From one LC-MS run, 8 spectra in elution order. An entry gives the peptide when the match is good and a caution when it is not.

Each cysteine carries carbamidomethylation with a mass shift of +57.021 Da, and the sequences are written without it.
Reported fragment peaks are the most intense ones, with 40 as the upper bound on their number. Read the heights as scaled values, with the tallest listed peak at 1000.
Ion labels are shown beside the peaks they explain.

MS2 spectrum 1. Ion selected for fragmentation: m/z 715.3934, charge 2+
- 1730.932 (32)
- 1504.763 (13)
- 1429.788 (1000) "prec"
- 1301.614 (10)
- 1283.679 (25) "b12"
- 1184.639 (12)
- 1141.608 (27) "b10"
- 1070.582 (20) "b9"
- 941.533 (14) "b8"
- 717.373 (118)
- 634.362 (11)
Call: VIREIMQAEAAAK
Confidence: highly likely

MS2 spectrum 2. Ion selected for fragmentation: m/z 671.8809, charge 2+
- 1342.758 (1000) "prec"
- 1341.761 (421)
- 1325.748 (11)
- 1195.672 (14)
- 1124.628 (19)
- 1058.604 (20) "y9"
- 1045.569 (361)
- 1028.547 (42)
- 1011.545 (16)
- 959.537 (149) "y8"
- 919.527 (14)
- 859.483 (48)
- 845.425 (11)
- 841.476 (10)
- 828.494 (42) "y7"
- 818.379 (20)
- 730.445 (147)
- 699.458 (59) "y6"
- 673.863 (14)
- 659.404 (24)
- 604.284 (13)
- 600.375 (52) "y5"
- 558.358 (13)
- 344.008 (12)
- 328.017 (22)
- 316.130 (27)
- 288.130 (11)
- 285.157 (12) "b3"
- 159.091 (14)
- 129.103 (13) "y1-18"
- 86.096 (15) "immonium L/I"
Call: LGNVMEVPRVTK
Confidence: highly likely

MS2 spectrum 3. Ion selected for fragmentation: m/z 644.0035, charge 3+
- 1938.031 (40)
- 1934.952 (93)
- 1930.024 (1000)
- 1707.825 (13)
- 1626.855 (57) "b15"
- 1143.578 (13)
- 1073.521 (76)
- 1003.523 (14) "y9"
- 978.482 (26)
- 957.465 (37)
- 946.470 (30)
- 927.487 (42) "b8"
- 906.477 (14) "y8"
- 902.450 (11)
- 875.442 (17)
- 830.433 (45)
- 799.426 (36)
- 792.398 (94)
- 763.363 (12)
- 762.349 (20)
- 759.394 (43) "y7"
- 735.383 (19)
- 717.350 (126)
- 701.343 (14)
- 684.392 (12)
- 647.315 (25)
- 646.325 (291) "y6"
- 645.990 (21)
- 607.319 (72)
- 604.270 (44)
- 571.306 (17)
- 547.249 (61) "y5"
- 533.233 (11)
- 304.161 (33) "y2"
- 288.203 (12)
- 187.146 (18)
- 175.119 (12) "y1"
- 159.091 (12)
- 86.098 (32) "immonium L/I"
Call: LADDRLDKPFLVGADER
Confidence: highly likely

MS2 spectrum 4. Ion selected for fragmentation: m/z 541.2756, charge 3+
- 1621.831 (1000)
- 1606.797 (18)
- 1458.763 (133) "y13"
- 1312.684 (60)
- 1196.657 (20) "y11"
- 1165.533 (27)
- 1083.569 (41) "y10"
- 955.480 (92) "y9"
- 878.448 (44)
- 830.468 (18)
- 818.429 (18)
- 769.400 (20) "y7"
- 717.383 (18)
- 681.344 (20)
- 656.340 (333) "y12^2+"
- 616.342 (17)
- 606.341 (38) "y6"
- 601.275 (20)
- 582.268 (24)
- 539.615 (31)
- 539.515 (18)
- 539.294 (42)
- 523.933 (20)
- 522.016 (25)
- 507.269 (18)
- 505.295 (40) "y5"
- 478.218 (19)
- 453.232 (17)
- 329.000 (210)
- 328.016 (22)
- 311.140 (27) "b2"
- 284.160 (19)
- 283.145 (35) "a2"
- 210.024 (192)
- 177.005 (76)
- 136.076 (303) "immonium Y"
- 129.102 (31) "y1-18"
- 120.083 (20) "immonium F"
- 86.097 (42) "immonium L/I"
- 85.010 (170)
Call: YFDIKGEYTGLTSK
Confidence: almost certain

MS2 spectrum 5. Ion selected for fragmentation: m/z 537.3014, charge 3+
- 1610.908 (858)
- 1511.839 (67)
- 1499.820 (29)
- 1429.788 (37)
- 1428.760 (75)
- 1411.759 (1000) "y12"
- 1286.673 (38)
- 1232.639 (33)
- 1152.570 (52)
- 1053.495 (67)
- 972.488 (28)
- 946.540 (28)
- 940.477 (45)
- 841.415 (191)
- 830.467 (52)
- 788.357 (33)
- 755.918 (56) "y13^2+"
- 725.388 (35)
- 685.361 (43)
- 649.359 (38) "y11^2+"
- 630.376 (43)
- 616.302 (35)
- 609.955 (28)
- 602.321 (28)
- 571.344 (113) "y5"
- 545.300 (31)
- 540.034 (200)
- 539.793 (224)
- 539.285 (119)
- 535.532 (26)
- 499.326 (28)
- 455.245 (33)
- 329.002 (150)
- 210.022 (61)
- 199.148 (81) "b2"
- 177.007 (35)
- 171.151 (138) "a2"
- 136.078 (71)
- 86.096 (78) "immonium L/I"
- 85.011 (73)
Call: VVNIDNRLDPDVLK
Confidence: highly likely

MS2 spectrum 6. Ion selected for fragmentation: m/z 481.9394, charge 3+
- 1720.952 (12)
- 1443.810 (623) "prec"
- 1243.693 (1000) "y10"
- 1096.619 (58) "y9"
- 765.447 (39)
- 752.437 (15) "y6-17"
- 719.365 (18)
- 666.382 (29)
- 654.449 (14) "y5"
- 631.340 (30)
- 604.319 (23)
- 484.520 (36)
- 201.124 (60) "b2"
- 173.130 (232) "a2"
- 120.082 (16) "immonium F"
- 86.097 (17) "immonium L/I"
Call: SIFNNVDIRIPR
Confidence: highly likely

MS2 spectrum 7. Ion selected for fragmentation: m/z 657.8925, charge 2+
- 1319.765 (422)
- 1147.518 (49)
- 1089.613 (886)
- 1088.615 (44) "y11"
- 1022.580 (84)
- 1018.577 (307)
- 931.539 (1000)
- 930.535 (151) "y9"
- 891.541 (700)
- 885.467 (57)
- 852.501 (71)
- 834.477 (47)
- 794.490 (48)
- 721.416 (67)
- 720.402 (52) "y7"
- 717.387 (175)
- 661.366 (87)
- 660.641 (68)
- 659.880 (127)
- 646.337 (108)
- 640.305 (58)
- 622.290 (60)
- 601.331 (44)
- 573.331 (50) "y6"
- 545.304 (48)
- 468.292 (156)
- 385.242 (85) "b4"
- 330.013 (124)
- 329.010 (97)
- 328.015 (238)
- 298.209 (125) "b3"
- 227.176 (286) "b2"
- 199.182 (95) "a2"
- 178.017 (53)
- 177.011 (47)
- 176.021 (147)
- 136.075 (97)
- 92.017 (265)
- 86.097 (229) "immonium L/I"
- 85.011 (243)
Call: LLASPLFAAVQGK
Confidence: highly likely

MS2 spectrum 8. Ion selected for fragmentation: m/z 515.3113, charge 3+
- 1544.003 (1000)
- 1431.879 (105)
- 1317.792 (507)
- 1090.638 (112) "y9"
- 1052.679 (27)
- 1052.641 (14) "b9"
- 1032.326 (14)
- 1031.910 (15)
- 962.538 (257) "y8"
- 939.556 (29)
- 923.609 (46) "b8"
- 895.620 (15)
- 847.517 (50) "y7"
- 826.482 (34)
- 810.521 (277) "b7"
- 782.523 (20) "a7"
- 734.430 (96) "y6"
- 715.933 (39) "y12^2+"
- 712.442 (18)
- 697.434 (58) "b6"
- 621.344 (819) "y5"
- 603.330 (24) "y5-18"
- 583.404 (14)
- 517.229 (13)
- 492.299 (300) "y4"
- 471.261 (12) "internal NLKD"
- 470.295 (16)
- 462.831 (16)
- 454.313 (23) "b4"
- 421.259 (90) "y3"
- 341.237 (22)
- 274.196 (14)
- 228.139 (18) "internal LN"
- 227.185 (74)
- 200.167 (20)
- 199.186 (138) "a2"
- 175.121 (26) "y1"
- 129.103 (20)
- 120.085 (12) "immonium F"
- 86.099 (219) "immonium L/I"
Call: ILNLKDLLEAFVR
Confidence: more likely than not
Other candidates: LLNLKDLLEAFVR (less likely)
These differ only by I and L, which have the same mass.

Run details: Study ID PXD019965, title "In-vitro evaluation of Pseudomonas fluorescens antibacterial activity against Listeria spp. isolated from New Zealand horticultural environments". The sample under study is from Pseudomonas fluorescens. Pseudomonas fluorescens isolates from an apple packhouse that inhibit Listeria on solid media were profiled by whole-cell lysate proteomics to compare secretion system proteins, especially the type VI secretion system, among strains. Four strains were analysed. Sample conditions: material: cells; medium: BHI broth; time: 24 h growth; extract: whole-cell lysate, tryptic digest. Cleaved with trypsin. Spectrometer: TripleTOF 6600.